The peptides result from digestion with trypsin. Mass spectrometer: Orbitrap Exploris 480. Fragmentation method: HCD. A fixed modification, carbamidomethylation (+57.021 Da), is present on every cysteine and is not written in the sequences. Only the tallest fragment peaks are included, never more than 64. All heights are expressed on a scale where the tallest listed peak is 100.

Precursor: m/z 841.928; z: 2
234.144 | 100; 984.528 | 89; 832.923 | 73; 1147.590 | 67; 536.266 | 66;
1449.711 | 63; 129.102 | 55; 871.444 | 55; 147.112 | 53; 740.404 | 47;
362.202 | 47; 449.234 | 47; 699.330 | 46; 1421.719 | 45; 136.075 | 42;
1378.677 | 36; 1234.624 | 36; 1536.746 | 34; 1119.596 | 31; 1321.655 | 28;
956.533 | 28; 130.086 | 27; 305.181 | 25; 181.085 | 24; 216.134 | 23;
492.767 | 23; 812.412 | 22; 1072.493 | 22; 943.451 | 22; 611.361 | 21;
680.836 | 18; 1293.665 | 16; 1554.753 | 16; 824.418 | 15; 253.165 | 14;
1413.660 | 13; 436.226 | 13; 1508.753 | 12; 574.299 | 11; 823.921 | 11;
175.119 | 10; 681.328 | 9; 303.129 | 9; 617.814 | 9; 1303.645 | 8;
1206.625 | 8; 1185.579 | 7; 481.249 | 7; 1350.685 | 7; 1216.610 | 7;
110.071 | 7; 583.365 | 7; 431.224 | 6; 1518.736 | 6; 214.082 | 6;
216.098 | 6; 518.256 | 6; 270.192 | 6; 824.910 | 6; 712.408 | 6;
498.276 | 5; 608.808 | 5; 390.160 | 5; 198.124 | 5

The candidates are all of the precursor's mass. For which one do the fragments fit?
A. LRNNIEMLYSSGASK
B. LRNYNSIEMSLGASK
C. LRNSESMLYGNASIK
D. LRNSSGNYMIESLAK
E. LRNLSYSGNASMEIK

(A)
Tally of matched b and y ions: 28 for A, 11 for B, 4 for C, 4 for D and 4 for E.

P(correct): 99%
Annotation:
| m/z | ion |
|---|---|
| 129.102 | y1-H2O |
| 130.086 | y1-NH3 |
| 136.075 | Imm-Y |
| 147.112 | y1 |
| 216.098 | int. SGA |
| 216.134 | y2-H2O |
| 234.144 | y2 |
| 253.165 | b2-NH3 |
| 270.192 | b2 |
| 303.129 | int. SSGA |
| 305.181 | y3 |
| 362.202 | y4 |
| 431.224 | y5-H2O |
| 436.226 | b7 2+ |
| 449.234 | y5 |
| 481.249 | b4-NH3 |
| 492.767 | b8 2+ |
| 498.276 | b4 |
| 518.256 | y6-H2O |
| 536.266 | y6 |
| 574.299 | b9 2+ |
| 583.365 | a5 |
| 608.808 | b10-H2O 2+ |
| 611.361 | b5 |
| 617.814 | b10 2+ |
| 680.836 | b12-H2O 2+ |
| 699.330 | y7 |
| 712.408 | a6 |
| 740.404 | b6 |
| 812.412 | y8 |
| 832.923 | precursor-H2O 2+ |
| 871.444 | b7 |
| 943.451 | y9 |
| 956.533 | a8 |
| 984.528 | b8 |
| 1072.493 | y10 |
| 1119.596 | a9 |
| 1147.590 | b9 |
| 1185.579 | y11 |
| 1206.625 | a10 |
| 1216.610 | b10-H2O |
| 1234.624 | b10 |
| 1293.665 | a11 |
| 1303.645 | b11-H2O |
| 1321.655 | b11 |
| 1350.685 | a12 |
| 1378.677 | b12 |
| 1413.660 | y13 |
| 1421.719 | a13 |
| 1449.711 | b13 |
| 1508.753 | a14 |
| 1518.736 | b14-H2O |
| 1536.746 | b14 |